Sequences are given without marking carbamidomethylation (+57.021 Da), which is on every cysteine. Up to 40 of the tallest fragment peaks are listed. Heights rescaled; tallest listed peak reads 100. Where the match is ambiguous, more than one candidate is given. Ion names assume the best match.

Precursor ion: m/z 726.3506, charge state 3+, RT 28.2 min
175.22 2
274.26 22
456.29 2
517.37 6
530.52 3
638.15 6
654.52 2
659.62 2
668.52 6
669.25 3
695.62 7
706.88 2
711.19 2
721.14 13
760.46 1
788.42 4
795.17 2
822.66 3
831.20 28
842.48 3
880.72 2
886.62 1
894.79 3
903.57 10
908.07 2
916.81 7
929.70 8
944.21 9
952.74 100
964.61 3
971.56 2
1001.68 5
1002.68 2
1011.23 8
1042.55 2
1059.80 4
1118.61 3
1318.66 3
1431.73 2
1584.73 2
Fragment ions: {"175.22": "y1", "274.26": "y2", "517.37": "y4", "842.48": "y7", "971.56": "y8", "1118.61": "y9", "638.15": "y10²⁺", "695.62": "y11²⁺", "929.70": "y16²⁺", "1011.23": "y17²⁺", "788.42": "b7", "903.57": "b8", "530.52": "b9²⁺", "831.20": "b14²⁺", "894.79": "b15²⁺", "952.74": "b16²⁺", "1318.66": "b11-NH3", "944.21": "b16-NH3²⁺"}
Proposed sequence: RYPGGQEDRFEIPDQDVR - 99%
Calculated monoisotopic mass: 2176.0297 Da
Precursor error: +0.1 ppm
Share of listed intensity explained: 77%
Backbone bonds with an ion: 11 of 17
Precursor neutral mass: 2176.030 Da
Order not fixed by the main ion series: P3-E7, I12-D14

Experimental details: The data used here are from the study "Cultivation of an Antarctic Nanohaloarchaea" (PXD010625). The sample: run type: fraction series; organism: Candidatus Nanohaloarchaeum antarcticus with Halorubrum lacusprofundi (enrichment co-culture); material: cells (whole cell protein extract); extract: SDS-PAGE gel slice, in-gel trypsin digest; fraction: gel slice 52-95 kDa. Protease used: trypsin. The spectra were recorded on Orbitrap Fusion Lumos. Low-resolution MS/MS; allow 0.5 m/z on fragment masses.